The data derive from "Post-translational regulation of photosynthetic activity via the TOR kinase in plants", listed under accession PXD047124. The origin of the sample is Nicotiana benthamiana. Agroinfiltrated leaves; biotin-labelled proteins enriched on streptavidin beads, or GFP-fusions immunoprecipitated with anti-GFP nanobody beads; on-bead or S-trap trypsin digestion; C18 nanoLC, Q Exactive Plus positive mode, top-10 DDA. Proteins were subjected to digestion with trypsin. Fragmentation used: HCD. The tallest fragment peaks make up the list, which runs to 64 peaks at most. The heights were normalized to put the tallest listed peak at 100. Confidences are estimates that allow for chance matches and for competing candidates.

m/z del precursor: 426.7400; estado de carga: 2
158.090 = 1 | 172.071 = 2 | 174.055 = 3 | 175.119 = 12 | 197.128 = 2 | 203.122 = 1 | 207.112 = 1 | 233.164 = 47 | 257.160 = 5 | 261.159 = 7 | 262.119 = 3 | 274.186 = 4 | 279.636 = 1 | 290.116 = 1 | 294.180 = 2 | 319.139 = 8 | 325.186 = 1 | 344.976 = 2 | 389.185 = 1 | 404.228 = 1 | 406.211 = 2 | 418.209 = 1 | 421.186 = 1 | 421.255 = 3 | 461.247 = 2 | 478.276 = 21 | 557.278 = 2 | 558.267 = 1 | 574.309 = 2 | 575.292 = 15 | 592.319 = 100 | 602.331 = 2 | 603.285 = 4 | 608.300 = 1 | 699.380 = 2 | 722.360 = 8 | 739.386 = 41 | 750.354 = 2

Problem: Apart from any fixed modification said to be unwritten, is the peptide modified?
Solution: No, nothing to report.

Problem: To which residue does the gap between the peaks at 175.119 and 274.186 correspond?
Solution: Delta = 99.067; match: valine (V) (residue mass 99.068).

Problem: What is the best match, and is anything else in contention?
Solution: LFNGFVR
Chance of being right: 0.99

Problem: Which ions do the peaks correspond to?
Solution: {"y5": 592.319, "a2": 233.164, "y6": 739.386, "y4": 478.276, "y5-NH3": 575.292, "y1": 175.119, "y6-NH3": 722.360, "int FNG": 319.139, "b2": 261.159, "y2-NH3": 257.160, "y2": 274.186, "y3": 421.255, "int FN": 262.119, "int NG": 172.071, "y4-NH3": 461.247, "y1-NH3": 158.090, "int NGFV": 418.209, "y3-NH3": 404.228}

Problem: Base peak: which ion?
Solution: Peak at m/z 592.319, assigned y5: the last 5 residues (NGFVR), charge 1+.